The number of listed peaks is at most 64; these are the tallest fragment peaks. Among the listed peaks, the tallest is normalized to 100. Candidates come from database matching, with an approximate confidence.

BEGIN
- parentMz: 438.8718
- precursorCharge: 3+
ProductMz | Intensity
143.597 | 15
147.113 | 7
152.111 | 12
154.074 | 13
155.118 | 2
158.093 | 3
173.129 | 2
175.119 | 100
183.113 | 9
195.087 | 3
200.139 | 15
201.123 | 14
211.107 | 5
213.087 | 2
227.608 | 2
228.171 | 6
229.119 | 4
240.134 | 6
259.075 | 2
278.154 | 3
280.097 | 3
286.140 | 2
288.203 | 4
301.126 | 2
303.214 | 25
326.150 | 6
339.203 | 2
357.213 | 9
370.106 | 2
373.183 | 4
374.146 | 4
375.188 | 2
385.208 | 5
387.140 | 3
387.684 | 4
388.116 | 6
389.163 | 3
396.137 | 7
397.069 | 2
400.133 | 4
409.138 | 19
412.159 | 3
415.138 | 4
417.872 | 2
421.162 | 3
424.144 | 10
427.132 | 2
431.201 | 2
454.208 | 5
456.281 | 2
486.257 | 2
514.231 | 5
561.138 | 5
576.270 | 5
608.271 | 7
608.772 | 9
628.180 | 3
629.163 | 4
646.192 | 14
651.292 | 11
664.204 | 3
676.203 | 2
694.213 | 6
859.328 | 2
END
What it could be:
* VKEVEEM[+15.9949]C[+47.9847]KR	90%
PTMs: oxidation on M7 and trioxidation on C8; Elemental formula: C51H91N15O21S2; Share of listed intensity explained: 53%; Bond coverage: 8 of 9; Stretches of unproven order: none
Fragment ions:
y2-NH3²⁺	143.60
y2²⁺	152.11
y1-NH3	158.09
y1	175.12
int EV-CO	201.12
int EV-H2O	211.11
y3²⁺	227.61
b2	228.17
int EV	229.12
int C[+47.9847]K	280.10
y4²⁺	301.13
y2	303.21
b3-H2O	339.20
b3	357.21
y6-H2O²⁺	421.16
int M[+15.9949]C[+47.9847]K	427.13
b7²⁺	431.20
y3	454.21
b4	456.28
int KEVE	486.26
y9-CH4SO²⁺	576.27
y9²⁺	608.27
y9²⁺ isotope	608.77
y6	859.33

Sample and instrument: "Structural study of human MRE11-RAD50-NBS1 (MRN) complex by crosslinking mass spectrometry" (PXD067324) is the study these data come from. The specimen is from Homo sapiens. MRN (Expi293F) with 80 bp dsDNA, ATP and ATM crosslinked with BS3, SDS-PAGE, in-gel trypsin digestion, C18 StageTips; EASY-nLC 1200 55 cm C18 column, Orbitrap Exploris 480 DDA top10, stepped HCD; xiSEARCH crosslink search. Recorded for this sample: material: purified recombinant MRN complex with ATM and DNA; strain: Expi293F (expression host); treatment: BS3 crosslinking with 80 bp dsDNA, ATP and ATM; extract: in-gel trypsin digest. Protein digestion was performed with trypsin. Spectra from Orbitrap Exploris 480. Charge deconvolution was applied to those fragments whose charge was readable.